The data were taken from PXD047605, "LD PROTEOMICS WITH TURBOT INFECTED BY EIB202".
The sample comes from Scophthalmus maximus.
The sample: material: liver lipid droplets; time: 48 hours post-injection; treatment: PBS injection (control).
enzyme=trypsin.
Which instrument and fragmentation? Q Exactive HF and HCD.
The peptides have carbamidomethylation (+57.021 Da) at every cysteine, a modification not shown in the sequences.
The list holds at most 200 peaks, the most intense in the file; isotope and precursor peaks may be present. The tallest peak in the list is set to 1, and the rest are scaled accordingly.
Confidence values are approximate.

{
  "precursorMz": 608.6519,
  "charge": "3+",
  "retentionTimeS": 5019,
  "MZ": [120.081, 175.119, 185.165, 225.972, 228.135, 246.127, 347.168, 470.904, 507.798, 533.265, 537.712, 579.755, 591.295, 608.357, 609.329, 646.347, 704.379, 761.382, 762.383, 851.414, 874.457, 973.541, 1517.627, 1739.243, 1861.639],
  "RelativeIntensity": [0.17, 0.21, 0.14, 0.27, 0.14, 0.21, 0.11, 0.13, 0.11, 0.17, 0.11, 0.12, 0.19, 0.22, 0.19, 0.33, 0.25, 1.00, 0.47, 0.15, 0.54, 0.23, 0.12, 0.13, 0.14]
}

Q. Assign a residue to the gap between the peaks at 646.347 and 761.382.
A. Gap 115.035: aspartate (D), residue mass 115.027.

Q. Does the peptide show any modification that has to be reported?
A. Yes, the peptide bears oxidation on M7.

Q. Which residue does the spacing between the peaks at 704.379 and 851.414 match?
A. That is a gap of 147.035, so it matches methionine (M) with oxidation (residue mass 147.035).

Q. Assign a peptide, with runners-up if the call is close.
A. CLFGLLM[Oxidation]VIDITQER - very strong

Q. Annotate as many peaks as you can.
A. y1 +R = 175.119; y4 +TQE = 533.265; y5 +I = 646.347; y6 +D = 761.382; y7 +I = 874.457; y8 +V = 973.541; b5 = 591.295; b6 +L = 704.379; b7 +M[Oxidation] = 851.414; a2 = 246.127; F immonium = 120.081; y6+i = 762.383

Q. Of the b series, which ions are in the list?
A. b5, b6 and b7.

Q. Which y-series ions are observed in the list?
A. y1, y4, y5, y6, y7 and y8.